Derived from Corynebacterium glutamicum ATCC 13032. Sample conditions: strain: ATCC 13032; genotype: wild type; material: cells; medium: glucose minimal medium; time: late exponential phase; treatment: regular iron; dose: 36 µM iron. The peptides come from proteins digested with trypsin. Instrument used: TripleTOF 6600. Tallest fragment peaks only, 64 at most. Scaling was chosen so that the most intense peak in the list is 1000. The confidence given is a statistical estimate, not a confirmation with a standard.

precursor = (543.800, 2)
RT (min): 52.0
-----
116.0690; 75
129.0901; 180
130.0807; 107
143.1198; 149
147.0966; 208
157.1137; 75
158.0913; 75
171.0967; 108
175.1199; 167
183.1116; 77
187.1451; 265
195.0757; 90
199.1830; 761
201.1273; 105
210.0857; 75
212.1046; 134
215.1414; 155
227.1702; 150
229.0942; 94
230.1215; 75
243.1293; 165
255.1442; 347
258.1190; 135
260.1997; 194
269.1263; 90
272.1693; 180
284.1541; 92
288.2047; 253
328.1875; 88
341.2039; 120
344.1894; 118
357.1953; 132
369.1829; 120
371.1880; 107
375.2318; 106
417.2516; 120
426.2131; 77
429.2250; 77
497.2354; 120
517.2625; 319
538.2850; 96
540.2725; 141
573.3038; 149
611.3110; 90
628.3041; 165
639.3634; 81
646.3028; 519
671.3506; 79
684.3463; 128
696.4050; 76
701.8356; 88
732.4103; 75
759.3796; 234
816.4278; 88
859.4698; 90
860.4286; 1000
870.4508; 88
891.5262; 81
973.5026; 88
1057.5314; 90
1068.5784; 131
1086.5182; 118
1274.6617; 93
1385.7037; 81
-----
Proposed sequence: IITIEMNPR 0.99
PTMs: none; Molecular formula: C47H83N13O14S; Share of listed intensity explained: 39%; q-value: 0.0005; Neutral mass: 1085.585 Da; Order not fixed by the main ion series: M6-N7
Fragment ions: [(860.4286, "y7"), (199.1830, "a2"), (646.3028, "y5"), (255.1442, "y2-NH3"), (517.2625, "y4"), (759.3796, "y6"), (272.1693, "y2"), (175.1199, "y1"), (369.1829, "y3-NH3"), (371.1880, "y6-H2O++"), (973.5026, "y8"), (158.0913, "y1-NH3")]